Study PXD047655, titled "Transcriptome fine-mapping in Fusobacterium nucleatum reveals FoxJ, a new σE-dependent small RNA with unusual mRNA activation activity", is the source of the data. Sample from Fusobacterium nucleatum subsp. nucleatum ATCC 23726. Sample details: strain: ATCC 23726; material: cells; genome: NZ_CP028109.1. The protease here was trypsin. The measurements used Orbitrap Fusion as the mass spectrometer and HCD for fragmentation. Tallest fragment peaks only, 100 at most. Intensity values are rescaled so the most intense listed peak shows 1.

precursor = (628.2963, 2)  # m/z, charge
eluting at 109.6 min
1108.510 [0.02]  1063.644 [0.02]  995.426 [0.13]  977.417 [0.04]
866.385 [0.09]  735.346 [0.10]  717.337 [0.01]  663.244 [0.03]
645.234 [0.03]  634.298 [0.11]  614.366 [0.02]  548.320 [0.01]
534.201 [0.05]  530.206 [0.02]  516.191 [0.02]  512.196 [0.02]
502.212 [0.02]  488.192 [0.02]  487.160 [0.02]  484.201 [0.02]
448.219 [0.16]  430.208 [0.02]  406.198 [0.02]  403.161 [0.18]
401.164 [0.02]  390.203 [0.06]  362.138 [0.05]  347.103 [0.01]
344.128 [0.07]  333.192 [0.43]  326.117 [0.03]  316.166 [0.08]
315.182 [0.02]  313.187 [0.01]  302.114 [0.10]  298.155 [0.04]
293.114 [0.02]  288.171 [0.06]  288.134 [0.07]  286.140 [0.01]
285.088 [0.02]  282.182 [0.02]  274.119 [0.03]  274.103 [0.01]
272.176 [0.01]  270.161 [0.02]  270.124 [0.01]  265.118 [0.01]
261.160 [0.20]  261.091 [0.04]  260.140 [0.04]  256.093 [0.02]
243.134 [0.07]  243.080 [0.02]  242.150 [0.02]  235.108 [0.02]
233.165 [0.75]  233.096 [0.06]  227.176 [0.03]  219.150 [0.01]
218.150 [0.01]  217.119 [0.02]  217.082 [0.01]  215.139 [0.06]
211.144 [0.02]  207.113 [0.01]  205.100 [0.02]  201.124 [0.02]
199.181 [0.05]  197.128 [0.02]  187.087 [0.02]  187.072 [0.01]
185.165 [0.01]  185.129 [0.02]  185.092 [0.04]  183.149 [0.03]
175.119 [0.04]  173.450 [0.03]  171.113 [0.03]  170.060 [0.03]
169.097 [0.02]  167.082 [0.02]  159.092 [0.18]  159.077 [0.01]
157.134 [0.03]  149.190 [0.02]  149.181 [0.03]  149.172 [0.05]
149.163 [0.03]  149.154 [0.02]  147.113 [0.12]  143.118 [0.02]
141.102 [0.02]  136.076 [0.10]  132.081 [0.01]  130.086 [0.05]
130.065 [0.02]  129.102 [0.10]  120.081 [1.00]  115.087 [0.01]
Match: FLEMTWDWK (0.50); or FIEMTWDWK (0.50)
Measured neutral mass: 1254.578 Da
Peak labels (best match): imm(F) = 120.081, y1-H2O = 129.102, y1-NH3 = 130.086, y1 = 147.113, imm(W) = 159.092, internal-MT-CO = 205.100, internal-LE-CO = 215.139, internal-MT = 233.096, a2 = 233.165, internal-EM-H2O = 243.080, internal-LE = 243.134, internal-TW-CO = 260.140, internal-EM = 261.091, b2 = 261.160, internal-TW-H2O = 270.124, internal-WD-CO = 274.119, internal-TW = 288.134, internal-WD = 302.114, y2-H2O = 315.182, y2-NH3 = 316.166, y2 = 333.192, internal-EMT-H2O = 344.128, internal-EMT = 362.138, b3 = 390.203, internal-TWD = 403.161, y3-H2O = 430.208, y3 = 448.219, internal-WDW = 488.192, internal-MTWD = 534.201, y4 = 634.298, y5-H2O = 717.337, y5 = 735.346, y6 = 866.385, y7-H2O = 977.417, y7 = 995.426, y8 = 1108.510